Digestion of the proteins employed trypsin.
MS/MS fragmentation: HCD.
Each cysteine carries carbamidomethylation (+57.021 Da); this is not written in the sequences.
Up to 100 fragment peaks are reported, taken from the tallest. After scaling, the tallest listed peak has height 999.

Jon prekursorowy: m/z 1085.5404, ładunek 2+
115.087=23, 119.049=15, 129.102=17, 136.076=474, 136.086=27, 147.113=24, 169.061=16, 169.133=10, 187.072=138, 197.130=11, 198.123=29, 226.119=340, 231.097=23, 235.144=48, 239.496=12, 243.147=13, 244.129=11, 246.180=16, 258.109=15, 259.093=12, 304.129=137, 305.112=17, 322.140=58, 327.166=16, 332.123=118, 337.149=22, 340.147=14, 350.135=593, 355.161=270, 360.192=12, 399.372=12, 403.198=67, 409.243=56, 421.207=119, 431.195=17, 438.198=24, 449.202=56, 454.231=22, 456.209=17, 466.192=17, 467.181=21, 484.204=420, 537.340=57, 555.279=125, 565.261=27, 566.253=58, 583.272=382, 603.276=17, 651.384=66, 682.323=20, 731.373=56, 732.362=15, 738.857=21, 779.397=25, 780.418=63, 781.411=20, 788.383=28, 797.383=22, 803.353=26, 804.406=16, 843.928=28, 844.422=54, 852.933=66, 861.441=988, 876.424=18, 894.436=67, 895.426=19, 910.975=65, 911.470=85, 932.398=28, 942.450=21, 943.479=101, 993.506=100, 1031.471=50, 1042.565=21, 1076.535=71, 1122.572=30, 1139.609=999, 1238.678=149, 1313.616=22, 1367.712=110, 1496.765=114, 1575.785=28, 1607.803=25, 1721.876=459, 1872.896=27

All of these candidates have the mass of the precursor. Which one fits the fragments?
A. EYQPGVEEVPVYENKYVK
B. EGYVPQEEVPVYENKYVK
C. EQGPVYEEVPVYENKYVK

B fits best. How many b and y ions match? 15 for A, 21 for B and 16 for C.

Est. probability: 0.99
Fragment ions: 129.102 (y1-H2O); 136.076 (immonium Y); 147.113 (y1); 169.061 (b2-H2O); 169.133 (internal VP-CO); 187.072 (b2); 197.130 (internal VP); 198.123 (internal PQ-CO); 226.119 (internal PQ); 231.097 (internal EE-CO); 243.147 (internal NK); 246.180 (y2); 258.109 (internal QE); 259.093 (internal EE); 322.140 (a3); 332.123 (b3-H2O); 337.149 (internal PQE-H2O); 350.135 (b3); 355.161 (internal PQE); 360.192 (internal YVP); 409.243 (y3); 421.207 (a4); 431.195 (b4-H2O); 449.202 (b4); 454.231 (internal VPQE); 484.204 (internal PQEE); 537.340 (y4); 583.272 (internal PQEEV); 603.276 (internal PVYEN); 651.384 (y5); 731.373 (internal PVYENK); 780.418 (y6); 803.353 (b7); 804.406 (y13-NH3++); 852.933 (y14-NH3++); 861.441 (y14++); 910.975 (y15++); 911.470 (y15++ iso1); 932.398 (b8); 943.479 (y7); 1031.471 (b9); 1042.565 (y8); 1076.535 (precursor-H2O++); 1122.572 (y9-NH3); 1139.609 (y9); 1238.678 (y10); 1367.712 (y11); 1496.765 (y12); 1607.803 (y13-NH3); 1721.876 (y14)